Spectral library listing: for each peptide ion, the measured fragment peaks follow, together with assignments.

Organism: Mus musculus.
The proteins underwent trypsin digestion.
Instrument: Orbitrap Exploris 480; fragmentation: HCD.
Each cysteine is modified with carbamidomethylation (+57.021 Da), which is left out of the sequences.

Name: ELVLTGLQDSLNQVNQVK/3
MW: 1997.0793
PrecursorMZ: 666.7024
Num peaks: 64
110.072 17
120.081 42
129.102 29 y1-H2O
130.086 16 y1-NH3
136.076 14
143.118 11
147.113 37 y1
157.133 12
175.119 10
185.165 16 internal LV-CO
197.129 15
213.160 12 internal LV
215.140 80 a2
225.124 16 b2-H2O
229.119 12
233.166 12
243.109 11 internal NQ
243.135 74 b2
244.094 12 internal QD
246.182 15 y2
272.163 13 internal LTG
296.198 16
324.192 22 b3-H2O
342.208 34 b3
374.240 12 y3
375.238 11
471.247 12
474.304 11
488.284 64 y4
496.227 13
538.322 18 b5-H2O
557.261 10
561.336 18
587.354 45 y5
595.348 11 b6-H2O
613.354 13 b6
628.328 14 y11-NH3++
639.365 11
658.335 13
675.379 68
697.365 13
698.384 14 y6-NH3
699.356 13
715.414 34 y6
726.425 10
757.412 12
774.447 54
812.423 24 y7-NH3
829.452 100 y7
840.424 10
869.938 13
885.413 66
887.539 25
942.531 23 y8
984.476 23
991.448 10
1016.581 25
1029.571 19 y9
1039.563 13
1113.527 48
1127.562 11 y10-NH3
1144.589 28 y10
1226.602 18
1273.668 11
Confidence: 0.99

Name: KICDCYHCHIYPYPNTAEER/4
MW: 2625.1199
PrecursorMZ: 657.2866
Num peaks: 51
110.072 17 immonium H
114.941 9
124.436 9
129.102 27
136.076 45 immonium Y
175.119 13 y1
212.102 14 internal PN
233.129 35 internal YP-CO
240.098 24
261.123 9 internal YP
304.164 11 y2
368.158 35
399.692 12 y7-H2O++
400.184 13 y7-NH3++
408.697 35 y7++
418.699 44
467.225 12
504.246 16 y4
508.217 19
517.552 19 b11+++
549.903 13 b12+++
576.269 41
581.297 10
605.290 26 y5
622.305 11
623.759 13
624.249 11
637.751 45 b9++
648.307 18
680.295 41
694.285 44 b10++
702.315 10 y6-NH3
719.333 32 y6
739.337 18
752.356 12
761.820 14
775.821 100 b11++
798.373 24 y7-H2O
799.360 26 y7-NH3
801.875 14
816.383 93 y7
824.852 14
836.391 82
891.892 17
892.881 12
905.888 28 b13++
906.375 39
988.458 11
1006.445 11
1134.523 19
1716.591 10
Confidence: 0.99